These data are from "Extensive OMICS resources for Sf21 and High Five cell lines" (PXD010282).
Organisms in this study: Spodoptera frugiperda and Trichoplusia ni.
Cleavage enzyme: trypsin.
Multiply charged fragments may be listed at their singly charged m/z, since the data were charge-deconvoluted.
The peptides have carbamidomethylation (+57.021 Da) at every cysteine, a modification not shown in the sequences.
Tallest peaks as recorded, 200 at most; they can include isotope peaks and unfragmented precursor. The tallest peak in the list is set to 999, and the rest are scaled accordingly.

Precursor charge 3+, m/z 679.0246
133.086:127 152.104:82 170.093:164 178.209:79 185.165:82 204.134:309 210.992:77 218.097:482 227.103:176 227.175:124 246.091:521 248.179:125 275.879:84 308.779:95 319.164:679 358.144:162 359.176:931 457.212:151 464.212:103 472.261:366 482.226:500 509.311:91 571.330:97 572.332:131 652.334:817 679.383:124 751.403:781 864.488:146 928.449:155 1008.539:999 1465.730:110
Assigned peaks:
204.134: y2
319.164: y3
482.226: y4
652.334: y6
751.403: y7
864.488: y8
1008.539: y10
246.091: b2
359.176: b3
472.261: b4
571.330: b5
218.097: a2
227.103: internal-PE
227.175: internal-II
358.144: internal-PEM
457.212: internal-VPEM
What it could be:
1. NMIIVPEMVGSIVGIYN[Deamidated]GK - 0.99
Modified residues: deamidation on N17 | Formula: C91H151N21O27S2 | Mass error: -0.5 ppm | Explained intensity: 82% | Cleavages seen: 11 of 18 | Protein: 40S ribosomal protein S15 (LOC118274406, Q962R4) | Species: Spodoptera frugiperda | Measured neutral mass: 2034.052 Da | Stretches of unproven order: N1-M2, P6-V9, G10-S11, G14-I15, G18-K19